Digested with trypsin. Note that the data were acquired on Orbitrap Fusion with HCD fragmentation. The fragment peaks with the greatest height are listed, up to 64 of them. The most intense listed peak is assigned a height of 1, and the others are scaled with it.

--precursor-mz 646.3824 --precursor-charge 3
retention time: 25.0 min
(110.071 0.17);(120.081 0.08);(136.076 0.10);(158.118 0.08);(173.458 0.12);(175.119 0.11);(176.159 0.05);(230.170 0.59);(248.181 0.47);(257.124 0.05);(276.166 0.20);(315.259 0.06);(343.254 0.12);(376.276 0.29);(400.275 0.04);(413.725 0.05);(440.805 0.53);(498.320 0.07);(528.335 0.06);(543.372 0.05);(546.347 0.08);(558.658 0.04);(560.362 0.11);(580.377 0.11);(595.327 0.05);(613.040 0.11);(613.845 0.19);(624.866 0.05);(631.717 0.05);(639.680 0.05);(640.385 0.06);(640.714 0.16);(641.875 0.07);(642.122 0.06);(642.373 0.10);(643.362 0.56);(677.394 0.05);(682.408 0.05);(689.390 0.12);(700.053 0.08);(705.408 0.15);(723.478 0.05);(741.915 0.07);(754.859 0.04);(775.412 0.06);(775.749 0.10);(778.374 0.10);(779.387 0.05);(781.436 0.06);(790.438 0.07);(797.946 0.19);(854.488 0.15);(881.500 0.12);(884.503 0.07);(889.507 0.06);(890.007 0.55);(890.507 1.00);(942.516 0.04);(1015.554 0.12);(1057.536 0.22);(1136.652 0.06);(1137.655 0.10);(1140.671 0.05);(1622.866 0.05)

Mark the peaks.
376.28 -> y1+ +K[TMT6plex] | 440.81 -> y3++ +FK[TMT6plex] | 498.32 -> y4++ +D | 705.41 -> y8++ | 797.95 -> y10++ +GQ | 343.25 -> b1+ +[TMT6plex]-L | 400.28 -> b2+ +G | 528.34 -> b3+ +Q | 643.36 -> b4+ +N[Deamidated] | 942.52 -> b7+ +GIE | 1057.54 -> b8+ +D | 781.44 -> b10++ +FK[TMT6plex] | 315.26 -> a1+ | 640.39 -> precursor-H2O+++ | 120.08 -> imm. F | 230.17 -> whole tag

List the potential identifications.
[TMT6plex]-LGQN[Deamidated]GIEDFK[TMT6plex]K[TMT6plex] (98%)

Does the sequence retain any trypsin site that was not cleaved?
No cut occurred after K10, so the count is 1.